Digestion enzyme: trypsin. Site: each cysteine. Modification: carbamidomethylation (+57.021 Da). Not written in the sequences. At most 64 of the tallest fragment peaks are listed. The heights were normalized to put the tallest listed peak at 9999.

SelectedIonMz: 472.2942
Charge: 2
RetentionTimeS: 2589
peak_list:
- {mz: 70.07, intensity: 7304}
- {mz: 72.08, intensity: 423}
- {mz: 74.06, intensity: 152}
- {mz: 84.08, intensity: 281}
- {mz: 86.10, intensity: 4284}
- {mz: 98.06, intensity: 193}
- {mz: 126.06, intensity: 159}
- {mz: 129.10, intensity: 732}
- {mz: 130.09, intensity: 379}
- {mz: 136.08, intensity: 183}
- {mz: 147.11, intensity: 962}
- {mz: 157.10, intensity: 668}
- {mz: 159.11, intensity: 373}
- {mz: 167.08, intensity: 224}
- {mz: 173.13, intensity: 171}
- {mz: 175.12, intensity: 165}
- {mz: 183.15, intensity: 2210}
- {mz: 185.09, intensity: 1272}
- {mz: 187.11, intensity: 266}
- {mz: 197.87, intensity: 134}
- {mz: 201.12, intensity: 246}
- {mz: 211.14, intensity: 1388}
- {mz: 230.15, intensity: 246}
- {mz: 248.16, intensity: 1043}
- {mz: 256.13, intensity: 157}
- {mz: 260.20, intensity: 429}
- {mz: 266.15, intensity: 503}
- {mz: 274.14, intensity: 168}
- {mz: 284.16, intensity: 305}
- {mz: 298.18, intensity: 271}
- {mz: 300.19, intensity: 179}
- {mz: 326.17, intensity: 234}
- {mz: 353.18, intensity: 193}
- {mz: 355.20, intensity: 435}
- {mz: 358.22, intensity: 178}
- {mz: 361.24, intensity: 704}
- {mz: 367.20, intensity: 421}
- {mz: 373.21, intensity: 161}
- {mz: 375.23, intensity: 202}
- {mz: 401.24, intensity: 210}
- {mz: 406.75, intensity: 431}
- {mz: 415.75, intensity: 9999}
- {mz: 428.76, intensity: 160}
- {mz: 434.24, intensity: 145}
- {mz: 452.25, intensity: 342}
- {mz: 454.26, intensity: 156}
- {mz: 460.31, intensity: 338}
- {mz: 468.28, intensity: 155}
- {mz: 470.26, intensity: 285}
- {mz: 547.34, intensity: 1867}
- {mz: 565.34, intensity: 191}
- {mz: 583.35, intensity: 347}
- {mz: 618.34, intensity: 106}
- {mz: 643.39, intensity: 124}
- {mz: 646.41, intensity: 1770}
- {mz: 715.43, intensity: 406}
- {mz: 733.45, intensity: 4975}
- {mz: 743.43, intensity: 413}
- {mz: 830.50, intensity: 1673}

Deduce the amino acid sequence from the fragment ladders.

Precursor m/z = 472.2942, charge = 2+, neutral mass = 942.574 Da.

y series, read from the C-terminus, beginning at water plus a proton (19.018):
y1 147.11: +128.09 = K
y2 248.16: +101.05 = T
y3 361.24: +113.08 = L/I
y4 460.31: +99.07 = V
y5 547.34: +87.03 = S
y6 646.41: +99.07 = V
y7 733.45: +87.04 = S
y8 830.50: +97.05 = P
From the last y ion to the whole peptide (MH+): 113.08 = L/I

Reading from the N-terminal end, the b series starts at a proton (1.007):
b2 211.14: +210.13 = a gap that could be L/I + P
b3 298.18: +87.04 = S
b ion 583.35: +285.17 = residues left unassigned
Mass difference, last b ion to MH+ minus H2O: 342.22 = residues left unassigned

Matched peptide: LPSVSVLTK. Calculated mass: 942.575 Da. The mass differences alone cannot distinguish L from I.

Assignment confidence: almost certain, 99%
Marked peaks: 70.07 [imm. P], 72.08 [imm. V], 74.06 [imm. T], 84.08 [imm. K-17], 86.10 [imm. L/I], 129.10 [y(1)-18], 130.09 [y(1)-17], 147.11 [y(1)], 157.10 [internal-PS-28], 159.11 [internal-SV-28], 167.08 [internal-PS-18], 183.15 [a(2)], 185.09 [internal-PS], 187.11 [internal-SV], 211.14 [b(2)], 230.15 [y(2)-18], 248.16 [y(2)], 256.13 [internal-SVS-18], 266.15 [internal-PSV-18], 274.14 [internal-SVS], 284.16 [internal-PSV], 298.18 [b(3)], 300.19 [internal-SVL], 358.22 [y(7)-18^2+], 361.24 [y(3)], 373.21 [internal-SVSV], 401.24 [internal-SVLT], 406.75 [y(8)-18^2+], 415.75 [y(8)^2+], 460.31 [y(4)], 470.26 [internal-PSVSV], 547.34 [y(5)], 565.34 [b(6)-18], 583.35 [b(6)], 646.41 [y(6)], 715.43 [y(7)-18], 733.45 [y(7)], 830.50 [y(8)]